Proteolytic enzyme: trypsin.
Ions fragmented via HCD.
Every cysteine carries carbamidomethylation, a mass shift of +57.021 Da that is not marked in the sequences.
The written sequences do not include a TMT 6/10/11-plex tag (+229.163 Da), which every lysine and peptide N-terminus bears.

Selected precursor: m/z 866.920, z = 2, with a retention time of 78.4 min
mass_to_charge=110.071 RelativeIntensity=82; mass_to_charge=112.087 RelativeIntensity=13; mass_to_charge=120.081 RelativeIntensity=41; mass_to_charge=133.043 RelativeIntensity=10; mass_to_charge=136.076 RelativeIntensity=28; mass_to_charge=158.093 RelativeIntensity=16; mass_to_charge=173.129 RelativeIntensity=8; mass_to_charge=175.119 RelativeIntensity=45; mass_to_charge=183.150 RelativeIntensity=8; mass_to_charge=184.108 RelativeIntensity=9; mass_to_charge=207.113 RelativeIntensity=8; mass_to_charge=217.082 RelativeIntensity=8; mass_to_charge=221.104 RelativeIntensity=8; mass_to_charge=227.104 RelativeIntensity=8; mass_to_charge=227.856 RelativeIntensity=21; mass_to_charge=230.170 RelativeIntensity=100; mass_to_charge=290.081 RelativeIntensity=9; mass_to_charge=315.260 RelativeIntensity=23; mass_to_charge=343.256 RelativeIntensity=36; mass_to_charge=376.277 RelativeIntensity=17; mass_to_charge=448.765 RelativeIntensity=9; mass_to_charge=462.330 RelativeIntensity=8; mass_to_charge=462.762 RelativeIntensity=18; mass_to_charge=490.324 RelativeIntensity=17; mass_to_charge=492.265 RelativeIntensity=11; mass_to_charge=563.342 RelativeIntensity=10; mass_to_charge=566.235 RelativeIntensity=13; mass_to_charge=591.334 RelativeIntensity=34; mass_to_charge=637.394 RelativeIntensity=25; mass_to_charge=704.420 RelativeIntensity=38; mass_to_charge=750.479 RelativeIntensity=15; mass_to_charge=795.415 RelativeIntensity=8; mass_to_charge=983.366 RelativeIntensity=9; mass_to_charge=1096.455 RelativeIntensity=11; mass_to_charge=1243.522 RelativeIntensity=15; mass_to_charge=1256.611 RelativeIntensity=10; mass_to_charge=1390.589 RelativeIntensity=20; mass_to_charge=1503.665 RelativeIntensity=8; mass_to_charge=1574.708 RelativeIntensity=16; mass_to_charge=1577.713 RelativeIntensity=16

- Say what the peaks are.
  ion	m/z
y1+	175.119
y5+	566.235
y8+	983.366
y9+	1096.455
y10+	1243.522
y11+	1390.589
b1+	343.256
b2+	490.324
b3+	637.394
b4+	750.479
y1-NH3+	158.093
a1+	315.260
a2+	462.330
immonium R-NH3	112.087
immonium F	120.081
immonium C(cam)	133.043
intact tag	230.170

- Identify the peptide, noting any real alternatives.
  {"LFFLQCESCGSR": "confident"}